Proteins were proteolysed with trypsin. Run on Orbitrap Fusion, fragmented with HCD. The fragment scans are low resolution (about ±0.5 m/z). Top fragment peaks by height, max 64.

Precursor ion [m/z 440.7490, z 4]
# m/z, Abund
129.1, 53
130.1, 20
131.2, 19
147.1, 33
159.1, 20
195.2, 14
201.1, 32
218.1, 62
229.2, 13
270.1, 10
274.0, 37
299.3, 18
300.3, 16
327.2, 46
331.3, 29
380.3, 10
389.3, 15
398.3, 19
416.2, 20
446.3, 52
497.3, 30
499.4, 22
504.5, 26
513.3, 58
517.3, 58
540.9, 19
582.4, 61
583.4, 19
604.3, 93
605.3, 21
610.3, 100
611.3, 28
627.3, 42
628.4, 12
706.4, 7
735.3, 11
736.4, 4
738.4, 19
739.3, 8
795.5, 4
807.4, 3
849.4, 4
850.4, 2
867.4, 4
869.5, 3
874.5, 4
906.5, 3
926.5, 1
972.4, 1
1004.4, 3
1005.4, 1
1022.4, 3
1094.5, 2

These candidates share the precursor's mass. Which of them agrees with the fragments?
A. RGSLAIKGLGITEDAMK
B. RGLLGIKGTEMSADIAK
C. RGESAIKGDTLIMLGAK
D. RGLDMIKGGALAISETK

The answer is B.

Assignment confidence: 99%
Assignments: 610.3 = b6 | 604.3 = y6 | 218.1 = y2 | 582.4 = a6 | 513.3 = b10^2+ | 517.3 = y5 | 129.1 = a1 or y1-H2O | 446.3 = y4 | 327.2 = b3 | 147.1 = y1 | 201.1 = y2-NH3 | 497.3 = b5 | 331.3 = y3 | 611.3 = b6 isotope | 504.5 = b10-H2O^2+ | 605.3 = y6 isotope | 738.4 = b7 | 398.3 = b8^2+ | 299.3 = a3 | 389.3 = b8-H2O^2+ | 735.3 = y7 | 739.3 = b7 isotope | 706.4 = b14-H2O^2+ | 736.4 = y7 isotope | 795.5 = b8 | 1004.4 = y10-H2O | 1022.4 = y10 | 807.4 = b16^2+ | 1005.4 = y10-H2O isotope